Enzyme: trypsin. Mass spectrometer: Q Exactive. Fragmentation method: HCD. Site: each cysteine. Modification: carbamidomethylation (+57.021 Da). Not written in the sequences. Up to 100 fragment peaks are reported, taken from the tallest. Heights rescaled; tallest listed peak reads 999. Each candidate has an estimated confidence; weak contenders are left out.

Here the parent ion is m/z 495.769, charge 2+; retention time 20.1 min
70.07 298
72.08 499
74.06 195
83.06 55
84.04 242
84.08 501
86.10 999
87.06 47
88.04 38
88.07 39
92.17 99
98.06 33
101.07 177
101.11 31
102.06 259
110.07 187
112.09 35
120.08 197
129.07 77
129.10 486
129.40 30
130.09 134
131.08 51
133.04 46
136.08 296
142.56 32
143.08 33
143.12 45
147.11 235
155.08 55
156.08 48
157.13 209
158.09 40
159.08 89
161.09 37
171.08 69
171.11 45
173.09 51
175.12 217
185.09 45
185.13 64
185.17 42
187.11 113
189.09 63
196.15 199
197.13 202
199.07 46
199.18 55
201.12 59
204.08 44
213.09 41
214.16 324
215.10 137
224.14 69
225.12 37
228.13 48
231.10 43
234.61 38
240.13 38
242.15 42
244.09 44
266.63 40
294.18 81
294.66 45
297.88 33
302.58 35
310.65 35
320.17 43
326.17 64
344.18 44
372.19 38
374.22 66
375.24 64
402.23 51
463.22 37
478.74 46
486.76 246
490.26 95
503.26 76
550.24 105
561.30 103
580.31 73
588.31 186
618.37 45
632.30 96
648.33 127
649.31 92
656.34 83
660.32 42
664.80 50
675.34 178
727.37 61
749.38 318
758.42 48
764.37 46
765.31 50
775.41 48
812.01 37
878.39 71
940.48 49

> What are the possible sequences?
QITSADTVR - 99%

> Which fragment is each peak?
m/z 86.10: L/I immonium
m/z 72.08: V immonium
m/z 214.16: a2
m/z 749.38: y7
m/z 486.76: precursor-H2O++
m/z 84.04: Q-NH3 immonium
m/z 175.12: y1
m/z 74.06: T immonium
m/z 101.07: a1
m/z 648.33: y6
m/z 561.30: y5
m/z 490.26: y4
m/z 224.14: b2-H2O
m/z 326.17: b3-NH3
m/z 375.24: y3
m/z 242.15: b2
m/z 158.09: y1-NH3
m/z 88.04: D immonium
m/z 225.12: b2-NH3
m/z 112.09: R-NH3 immonium

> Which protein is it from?
Echinoderm microtubule-associated protein-like 2 (Eml2, Q7TNG5), residues 540 to 548.

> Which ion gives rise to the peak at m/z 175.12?
mz=175.12; ion=y1; description=the last residue (R), charge 1+